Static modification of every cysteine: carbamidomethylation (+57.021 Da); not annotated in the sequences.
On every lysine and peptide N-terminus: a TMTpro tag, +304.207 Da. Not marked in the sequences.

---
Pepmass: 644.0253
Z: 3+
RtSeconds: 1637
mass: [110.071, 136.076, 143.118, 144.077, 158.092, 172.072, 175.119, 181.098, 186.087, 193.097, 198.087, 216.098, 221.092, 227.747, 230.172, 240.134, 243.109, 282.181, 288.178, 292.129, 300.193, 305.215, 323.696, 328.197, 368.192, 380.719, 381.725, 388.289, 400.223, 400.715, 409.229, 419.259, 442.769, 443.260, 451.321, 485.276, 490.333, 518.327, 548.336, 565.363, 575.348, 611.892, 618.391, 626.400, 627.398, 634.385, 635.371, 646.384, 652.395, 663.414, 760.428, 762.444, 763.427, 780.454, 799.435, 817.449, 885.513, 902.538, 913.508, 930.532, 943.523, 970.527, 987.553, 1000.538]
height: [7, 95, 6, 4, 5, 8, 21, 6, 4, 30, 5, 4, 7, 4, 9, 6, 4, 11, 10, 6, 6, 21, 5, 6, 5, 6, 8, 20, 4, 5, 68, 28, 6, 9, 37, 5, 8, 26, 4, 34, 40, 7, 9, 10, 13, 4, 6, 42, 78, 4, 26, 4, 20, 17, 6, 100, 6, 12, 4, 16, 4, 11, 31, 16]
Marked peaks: y1 (451.321) | y2 (565.363) | y3 (652.395) | y4 (780.454) | y5 (943.523) | y6 (1000.538) | b1 (419.259) | b2 (518.327) | b3 (575.348) | b4 (646.384) | b5 (760.428) | b6 (817.449) | b7 (930.532) | b8 (987.553) | y2-NH3 (548.336) | y3-H2O (634.385) | y3-NH3 (635.371) | y4-H2O (762.444) | y4-NH3 (763.427) | y4-H2O 2+ (381.725) | b6-H2O (799.435) | b7-NH3 (913.508) | b8-NH3 (970.527) | a2 (490.333) | a4 (618.391) | a7 (902.538) | internal-NG-CO (144.077) | internal-AN-CO (158.092) | internal-NG (172.072) | internal-AN (186.087) | internal-GY-CO (193.097) | internal-QS-H2O (198.087) | internal-QS (216.098) | internal-GY (221.092) | internal-GAN (243.109) | internal-YQ (292.129) | Imm-Y (136.076) | intact tag (305.215)
Top hit: NVGANGIGYQSNK
P(correct): 99%
Modifications: only the fixed ones
Formula: C71[13C]14H138N20[15N]4O26
Mass error: -1.3 ppm
Intensity explained: 75%
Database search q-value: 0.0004
Protein's organism: Homo sapiens
Measured neutral mass: 1929.054 Da
Stretches of unproven order: none

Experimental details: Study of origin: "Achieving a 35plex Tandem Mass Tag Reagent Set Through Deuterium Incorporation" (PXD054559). Organism of origin: Homo sapiens. Conditions of this sample: material: cells. Cleavage enzyme: trypsin. Frag. method: HCD.